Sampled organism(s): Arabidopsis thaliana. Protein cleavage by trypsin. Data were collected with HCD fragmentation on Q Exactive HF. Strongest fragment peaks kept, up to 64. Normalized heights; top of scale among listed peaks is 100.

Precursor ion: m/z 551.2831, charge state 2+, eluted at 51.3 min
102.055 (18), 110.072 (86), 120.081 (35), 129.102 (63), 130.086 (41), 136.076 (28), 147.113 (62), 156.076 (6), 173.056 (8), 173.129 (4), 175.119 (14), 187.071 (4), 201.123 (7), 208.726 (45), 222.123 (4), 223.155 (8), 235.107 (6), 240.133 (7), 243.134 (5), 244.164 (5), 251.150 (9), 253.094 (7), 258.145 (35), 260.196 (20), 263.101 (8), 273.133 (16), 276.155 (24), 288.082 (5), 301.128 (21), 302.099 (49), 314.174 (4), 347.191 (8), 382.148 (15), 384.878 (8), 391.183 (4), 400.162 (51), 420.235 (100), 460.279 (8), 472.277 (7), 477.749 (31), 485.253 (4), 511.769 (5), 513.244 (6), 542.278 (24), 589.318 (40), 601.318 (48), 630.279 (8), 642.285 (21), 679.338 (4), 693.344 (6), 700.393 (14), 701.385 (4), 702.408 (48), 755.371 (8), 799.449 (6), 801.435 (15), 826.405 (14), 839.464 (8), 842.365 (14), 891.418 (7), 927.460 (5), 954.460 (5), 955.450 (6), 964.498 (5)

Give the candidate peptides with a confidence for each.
{"FDHIELAEK": 0.99}

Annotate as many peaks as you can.
m/z 147.11: y1
m/z 276.16: y2
m/z 347.19: y3
m/z 460.28: y4
m/z 589.32: y5
m/z 702.41: y6
m/z 839.46: y7
m/z 420.24: y7++
m/z 477.75: y8++
m/z 263.10: b2
m/z 400.16: b3
m/z 513.24: b4
m/z 642.29: b5
m/z 755.37: b6
m/z 826.41: b7
m/z 955.45: b8
m/z 129.10: y1-H2O
m/z 130.09: y1-NH3
m/z 258.15: y2-H2O
m/z 382.15: b3-H2O
m/z 235.11: a2
m/z 485.25: a4
m/z 927.46: a8
m/z 542.28: parent-H2O++
m/z 223.16: HI-CO internal
m/z 243.13: IE internal
m/z 251.15: HI internal
m/z 253.09: DH internal
m/z 102.06: immonium E
m/z 110.07: immonium H
m/z 120.08: immonium F